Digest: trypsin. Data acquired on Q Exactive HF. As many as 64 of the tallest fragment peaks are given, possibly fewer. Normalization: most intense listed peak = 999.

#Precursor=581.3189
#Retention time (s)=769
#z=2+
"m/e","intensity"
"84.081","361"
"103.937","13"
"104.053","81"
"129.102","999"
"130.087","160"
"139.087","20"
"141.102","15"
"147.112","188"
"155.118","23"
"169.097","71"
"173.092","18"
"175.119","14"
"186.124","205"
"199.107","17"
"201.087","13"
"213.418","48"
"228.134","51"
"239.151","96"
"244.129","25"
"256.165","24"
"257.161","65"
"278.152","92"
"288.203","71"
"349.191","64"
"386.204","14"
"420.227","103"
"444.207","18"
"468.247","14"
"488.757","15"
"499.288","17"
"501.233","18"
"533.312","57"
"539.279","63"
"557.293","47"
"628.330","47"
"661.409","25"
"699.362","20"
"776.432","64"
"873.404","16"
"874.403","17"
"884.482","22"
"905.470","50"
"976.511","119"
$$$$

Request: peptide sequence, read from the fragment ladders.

For precursor m/z 581.3189 and charge 2+: neutral mass 1160.623 Da.

y series, reading in from the C-terminus, initial value water plus a proton (19.018):
y1 147.112: +128.094 = K
y2 278.152: +131.040 = M
y3 349.191: +71.039 = A
y4 420.227: +71.036 = A
y5 533.312: +113.085 = L/I
y6 661.409: +128.097 = K
y7 776.432: +115.023 = D
y8 905.470: +129.038 = E
y9 976.511: +71.041 = A
Gap from the last y ion to MH+: 185.12 = perhaps G + K (order unknown)

Reading the b ions from the N-terminus, with a proton (1.007) as the start:
b2 186.124: +185.117 = perhaps G + K (order unknown)
b3 257.161: +71.037 = A
b4 386.204: +129.043 = E
b5 501.233: +115.029 = D
b 884.482: +383.249 = a gap, not read here
The whole peptide (MH+ - H2O) lies 259.14 above the last b ion, matching perhaps K + M (order unknown)

These singly charged ions give only part of the sequence: <185.117>AEDKLAAMK. Each L may be isoleucine.

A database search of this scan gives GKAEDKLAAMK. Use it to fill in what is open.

185.117: GK, 185.116 by calculation
Calculated mass 1160.622 Da; observed 1160.623 Da.

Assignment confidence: 0.99
Explained peaks: 147.112 (y1); 278.152 (y2); 349.191 (y3); 420.227 (y4); 533.312 (y5); 661.409 (y6); 776.432 (y7); 905.470 (y8); 976.511 (y9); 488.757 (y9^2); 186.124 (b2); 257.161 (b3); 386.204 (b4); 501.233 (b5); 884.482 (b9); 129.102 (y1-18); 130.087 (y1-17); 169.097 (b2-17); 239.151 (b3-18); 173.092 (int AE-28); 201.087 (int AE); 244.129 (int DK); 256.165 (int LAA); 444.207 (int KAED); 84.081 (Imm-K-17); 104.053 (Imm-M)